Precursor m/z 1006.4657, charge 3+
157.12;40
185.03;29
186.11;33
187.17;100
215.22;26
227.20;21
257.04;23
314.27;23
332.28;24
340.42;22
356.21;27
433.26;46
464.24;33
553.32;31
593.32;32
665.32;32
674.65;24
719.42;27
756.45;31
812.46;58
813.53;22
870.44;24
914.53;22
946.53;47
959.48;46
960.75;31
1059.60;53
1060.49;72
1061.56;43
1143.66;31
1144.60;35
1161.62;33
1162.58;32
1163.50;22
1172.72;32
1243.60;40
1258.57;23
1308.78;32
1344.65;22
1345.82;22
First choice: MKEEEVEALLAGQEDSN[Deamidated]GCINYEAFVK
Confidence: 80%
Annotation:
157.12;40 (unknown)
185.03;29 (unknown)
186.11;33 (unknown)
187.17;100 (unknown)
215.22;26 (unknown)
227.20;21 (unknown)
257.04;23 (unknown)
314.27;23 (unknown)
332.28;24 (unknown)
340.42;22 (unknown)
356.21;27 (unknown)
433.26;46 (unknown)
464.24;33 (y4)
553.32;31 (unknown)
593.32;32 (y5)
665.32;32 (unknown)
674.65;24 (unknown)
719.42;27 (unknown)
756.45;31 (y6)
812.46;58 (unknown)
813.53;22 (unknown)
870.44;24 (y7)
914.53;22 (y17-18^2)
946.53;47 (b8)
959.48;46 (unknown)
960.75;31 (unknown)
1059.60;53 (b9)
1060.49;72 (unknown)
1061.56;43 (unknown)
1143.66;31 (y10)
1144.60;35 (unknown)
1161.62;33 (unknown)
1162.58;32 (unknown)
1163.50;22 (unknown)
1172.72;32 (b10)
1243.60;40 (b11)
1258.57;23 (y11)
1308.78;32 (unknown)
1344.65;22 (unknown)
1345.82;22 (unknown)

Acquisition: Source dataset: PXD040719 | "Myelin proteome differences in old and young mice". Origin (species): Mus musculus. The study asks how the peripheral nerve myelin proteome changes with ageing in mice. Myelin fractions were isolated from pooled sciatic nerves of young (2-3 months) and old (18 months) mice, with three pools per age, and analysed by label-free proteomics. The sample: strain: C57BL/6J; material: sciatic nerve myelin fraction (pooled nerves); extract: myelin isolated by sucrose gradient ultracentrifugation. The peptides result from digestion with trypsin. Fragment spectra were generated by HCD and measured on Orbitrap Fusion Lumos. Fragment masses are of low resolution, good to about 0.5 m/z.